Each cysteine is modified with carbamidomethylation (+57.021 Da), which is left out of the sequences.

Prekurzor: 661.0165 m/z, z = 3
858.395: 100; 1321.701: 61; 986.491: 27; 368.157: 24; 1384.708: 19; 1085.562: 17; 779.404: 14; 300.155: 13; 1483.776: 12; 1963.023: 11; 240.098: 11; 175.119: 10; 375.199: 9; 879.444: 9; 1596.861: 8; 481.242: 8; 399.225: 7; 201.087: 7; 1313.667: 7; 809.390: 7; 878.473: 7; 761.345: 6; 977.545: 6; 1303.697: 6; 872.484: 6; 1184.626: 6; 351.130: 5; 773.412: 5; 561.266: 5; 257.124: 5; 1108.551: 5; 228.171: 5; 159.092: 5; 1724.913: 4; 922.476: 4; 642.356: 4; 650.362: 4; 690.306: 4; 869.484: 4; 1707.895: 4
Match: QQQLVAEVVKPAEADAER - firm
Molecular formula: C84H141N25O30; Matched intensity: 73%; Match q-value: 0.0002; Protein match: SPFH domain / Band 7 family protein (SRIMR7_17905, A0ABY3Z2F7); Neutral mass: 1980.028 Da
Fragment annotation: [(175.119, "y_1"), (201.087, "internal-AE"), (228.171, "internal-VK"), (240.098, "b_2-NH3"), (257.124, "b_2"), (300.155, "internal-VAE"), (368.157, "b_3-NH3"), (375.199, "y_3"), (399.225, "internal-VAEV"), (481.242, "b_4-NH3"), (561.266, "y_5"), (650.362, "b_6-H2O"), (690.306, "y_6"), (761.345, "y_7"), (779.404, "b_7-H2O"), (858.395, "y_8"), (878.473, "b_8-H2O"), (977.545, "b_9-H2O"), (986.491, "y_9"), (1085.562, "y_10"), (1184.626, "y_11"), (1313.667, "y_12"), (1384.708, "y_13"), (1483.776, "y_14"), (1596.861, "y_15"), (1707.895, "y_16-NH3"), (1724.913, "y_16")]

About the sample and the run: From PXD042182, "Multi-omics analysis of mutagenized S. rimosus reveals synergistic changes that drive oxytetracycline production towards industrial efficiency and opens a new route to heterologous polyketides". The sample was taken from Streptomyces rimosus subsp. rimosus. Sample details: material: cells. The protease used was trypsin. MS instrument: Q Exactive HF. Fragments with a clear isotope pattern were recalculated as singly charged ions.